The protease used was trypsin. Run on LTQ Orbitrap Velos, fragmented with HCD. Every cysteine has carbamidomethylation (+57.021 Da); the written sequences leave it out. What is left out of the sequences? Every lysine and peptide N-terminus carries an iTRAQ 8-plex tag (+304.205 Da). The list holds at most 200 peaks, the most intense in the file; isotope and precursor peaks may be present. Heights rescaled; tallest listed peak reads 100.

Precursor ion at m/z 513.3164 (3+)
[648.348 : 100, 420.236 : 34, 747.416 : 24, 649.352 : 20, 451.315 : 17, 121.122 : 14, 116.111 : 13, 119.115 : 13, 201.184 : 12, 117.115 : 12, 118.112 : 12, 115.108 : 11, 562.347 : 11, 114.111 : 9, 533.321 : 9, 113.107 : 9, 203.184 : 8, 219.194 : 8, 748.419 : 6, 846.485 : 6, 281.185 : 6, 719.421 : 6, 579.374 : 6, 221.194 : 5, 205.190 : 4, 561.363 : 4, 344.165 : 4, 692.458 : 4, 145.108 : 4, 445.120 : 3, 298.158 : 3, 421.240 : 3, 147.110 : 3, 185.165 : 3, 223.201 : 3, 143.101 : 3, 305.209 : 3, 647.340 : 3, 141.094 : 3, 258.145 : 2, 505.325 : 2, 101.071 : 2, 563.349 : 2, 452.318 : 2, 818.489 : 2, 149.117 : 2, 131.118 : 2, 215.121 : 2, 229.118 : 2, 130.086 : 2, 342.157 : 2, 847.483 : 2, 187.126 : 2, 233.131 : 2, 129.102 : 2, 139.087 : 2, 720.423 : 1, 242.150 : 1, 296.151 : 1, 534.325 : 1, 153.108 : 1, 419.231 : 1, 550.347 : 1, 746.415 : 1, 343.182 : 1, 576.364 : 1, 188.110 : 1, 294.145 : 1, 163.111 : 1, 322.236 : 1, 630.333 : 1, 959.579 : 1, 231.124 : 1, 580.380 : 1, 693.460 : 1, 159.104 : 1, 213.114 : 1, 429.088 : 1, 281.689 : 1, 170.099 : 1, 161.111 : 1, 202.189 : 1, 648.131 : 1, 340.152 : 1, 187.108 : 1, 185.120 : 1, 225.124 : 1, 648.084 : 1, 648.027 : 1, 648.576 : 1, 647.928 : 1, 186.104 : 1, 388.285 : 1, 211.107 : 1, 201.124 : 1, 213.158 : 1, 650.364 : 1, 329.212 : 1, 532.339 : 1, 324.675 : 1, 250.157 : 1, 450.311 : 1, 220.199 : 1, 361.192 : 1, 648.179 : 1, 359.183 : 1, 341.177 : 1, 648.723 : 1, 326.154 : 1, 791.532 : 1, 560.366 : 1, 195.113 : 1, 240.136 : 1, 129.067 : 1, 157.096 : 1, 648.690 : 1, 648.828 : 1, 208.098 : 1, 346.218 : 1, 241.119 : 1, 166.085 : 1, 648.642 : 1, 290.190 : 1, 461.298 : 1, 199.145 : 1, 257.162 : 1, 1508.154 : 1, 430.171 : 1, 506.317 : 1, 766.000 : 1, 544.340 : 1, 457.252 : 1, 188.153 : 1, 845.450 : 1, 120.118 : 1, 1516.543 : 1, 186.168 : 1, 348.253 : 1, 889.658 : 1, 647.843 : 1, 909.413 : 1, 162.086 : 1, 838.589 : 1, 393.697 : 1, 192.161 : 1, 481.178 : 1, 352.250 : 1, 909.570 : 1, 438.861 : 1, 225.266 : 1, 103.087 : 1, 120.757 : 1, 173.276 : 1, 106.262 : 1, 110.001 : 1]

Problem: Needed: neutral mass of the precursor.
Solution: It is 1536.927 Da, since (m/z − 1.00728) × 3 gives that value.

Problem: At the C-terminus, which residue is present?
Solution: Lysine, symbol K.

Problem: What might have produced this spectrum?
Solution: DIDVVIQK [99%]

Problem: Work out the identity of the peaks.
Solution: b3 648.348, b1 420.236, b4 747.416, y1 451.315, tag reporter 121.122, tag reporter 116.111, tag reporter 119.115, tag reporter 117.115, tag reporter 118.112, tag reporter 115.108, y2-NH3 562.347, tag reporter 114.111, b2 533.321, tag reporter 113.107, b4 isotope 748.419, b5 846.485, a4 719.421, y2 579.374, y2-H2O 561.363, y3 692.458, b1 isotope 421.240, int. VI-CO 185.165, cleaved tag 305.209, a2 505.325, immonium Q 101.071, y2-NH3 isotope 563.349, y1 isotope 452.318, a5 818.489, int. ID 229.118, b5 isotope 847.483, a4 isotope 720.423, int. IQ 242.150, b2 isotope 534.325, b3-H2O 630.333, y2 isotope 580.380, y3 isotope 693.460, int. ID-CO 201.124, int. VI 213.158, y4 791.532, y2 2+ 290.190, int. VV 199.145, tag reporter 120.118, int. VI-CO isotope 186.168

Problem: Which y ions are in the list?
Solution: y1, y2, y3 and y4.

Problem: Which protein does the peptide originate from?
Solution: Poly [ADP-ribose] polymerase (Parp8, F1M9T2, Rattus norvegicus), residues 55 to 62.

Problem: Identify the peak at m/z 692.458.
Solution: That peak, m/z 692.458, is y3: the last 3 residues (IQK), charge 1+.

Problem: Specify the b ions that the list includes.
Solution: b1, b2, b3, b4 and b5.